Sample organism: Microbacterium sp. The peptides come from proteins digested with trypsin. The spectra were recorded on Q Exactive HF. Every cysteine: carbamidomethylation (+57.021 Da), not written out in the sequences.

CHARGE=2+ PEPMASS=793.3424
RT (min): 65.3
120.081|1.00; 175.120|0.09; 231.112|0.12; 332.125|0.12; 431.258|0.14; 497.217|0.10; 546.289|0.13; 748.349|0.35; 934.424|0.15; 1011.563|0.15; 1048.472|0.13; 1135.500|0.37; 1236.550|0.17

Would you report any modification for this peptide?
Negative.

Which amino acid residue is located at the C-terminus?
Lysine, i.e. K.

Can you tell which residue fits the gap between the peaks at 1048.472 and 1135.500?
Peak-to-peak difference 87.028; matches serine (S), residue mass 87.032.

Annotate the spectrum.
120.081 Imm-F, 332.125 b3-H2O, 431.258 y4, 546.289 y5, 748.349 y7, 934.424 y8, 1048.472 y9, 1135.500 y10, 1236.550 y11

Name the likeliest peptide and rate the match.
DSFTSNWSDDGQVK (near certain)

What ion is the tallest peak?
m/z 120.081 is labelled Imm-F, which refers to the immonium ion of phenylalanine.

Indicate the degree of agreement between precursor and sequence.
Theoretical m/z = 793.3419, thus error = +0.6 ppm.